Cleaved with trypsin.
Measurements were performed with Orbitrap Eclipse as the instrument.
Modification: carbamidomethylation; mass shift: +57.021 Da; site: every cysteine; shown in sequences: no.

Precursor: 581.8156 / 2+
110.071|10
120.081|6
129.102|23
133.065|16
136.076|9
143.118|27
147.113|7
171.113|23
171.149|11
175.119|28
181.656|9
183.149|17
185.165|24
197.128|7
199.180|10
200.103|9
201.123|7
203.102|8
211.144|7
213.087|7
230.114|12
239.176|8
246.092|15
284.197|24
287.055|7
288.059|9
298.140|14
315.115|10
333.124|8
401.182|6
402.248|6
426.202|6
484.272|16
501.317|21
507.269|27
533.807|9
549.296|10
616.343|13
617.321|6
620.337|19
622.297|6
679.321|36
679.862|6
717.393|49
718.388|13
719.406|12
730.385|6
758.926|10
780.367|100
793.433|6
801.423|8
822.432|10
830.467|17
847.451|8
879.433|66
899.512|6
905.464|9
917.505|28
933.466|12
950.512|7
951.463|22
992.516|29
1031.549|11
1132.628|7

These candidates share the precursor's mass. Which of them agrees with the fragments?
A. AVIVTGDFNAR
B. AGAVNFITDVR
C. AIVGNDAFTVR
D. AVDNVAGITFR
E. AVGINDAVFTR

AVIVTGDFNAR, option A.

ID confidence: near certain
Peak assignments: 175.12 (y1), 507.27 (y4), 622.30 (y5), 679.32 (y6), 780.37 (y7), 879.43 (y8), 992.52 (y9), 171.11 (b2), 284.20 (b3), 143.12 (a2), 120.08 (imm. F)
Likely interfering peptide: MNSITDVGGIR, 2+, precursor 581.80. Ions: 246.09 (b2), 333.12 (b3), 402.25 (y4), 501.32 (y5), 616.34 (y6), 717.39 (y7), 917.51 (y9), 1031.55 (y10)